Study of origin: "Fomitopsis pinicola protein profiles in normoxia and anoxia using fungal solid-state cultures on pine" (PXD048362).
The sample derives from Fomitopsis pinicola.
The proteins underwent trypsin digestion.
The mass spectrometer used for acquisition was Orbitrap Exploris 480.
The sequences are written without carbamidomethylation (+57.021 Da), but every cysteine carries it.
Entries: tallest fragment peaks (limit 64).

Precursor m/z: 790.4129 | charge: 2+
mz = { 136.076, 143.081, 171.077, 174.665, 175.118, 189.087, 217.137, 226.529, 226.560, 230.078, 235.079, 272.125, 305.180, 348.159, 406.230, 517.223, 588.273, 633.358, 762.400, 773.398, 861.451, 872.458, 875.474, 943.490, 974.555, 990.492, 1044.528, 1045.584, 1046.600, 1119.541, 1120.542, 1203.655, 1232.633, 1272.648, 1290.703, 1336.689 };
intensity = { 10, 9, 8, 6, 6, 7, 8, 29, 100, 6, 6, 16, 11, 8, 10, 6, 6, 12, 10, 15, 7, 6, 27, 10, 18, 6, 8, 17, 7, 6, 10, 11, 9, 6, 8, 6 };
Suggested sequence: STTSGTAVIENLTTGK, 0.99
PTMs: none
Elemental formula: C65H114N18O27
Mass error: +0.7 ppm
Share of listed intensity explained: 37%
Bond coverage: 10 of 15
Precursor neutral mass: 1578.811 Da
Residues whose order the peaks leave open: S1-T2, G5-T6, N11-L12, T14-K16
Explained peaks: 171.077 b2-H2O; 189.087 b2; 272.125 b3-H2O; 305.180 y3; 406.230 y4; 517.223 b6-H2O; 588.273 b7-H2O; 633.358 y6; 762.400 y7; 875.474 y8; 974.555 y9; 1045.584 y10; 1203.655 y12; 1290.703 y13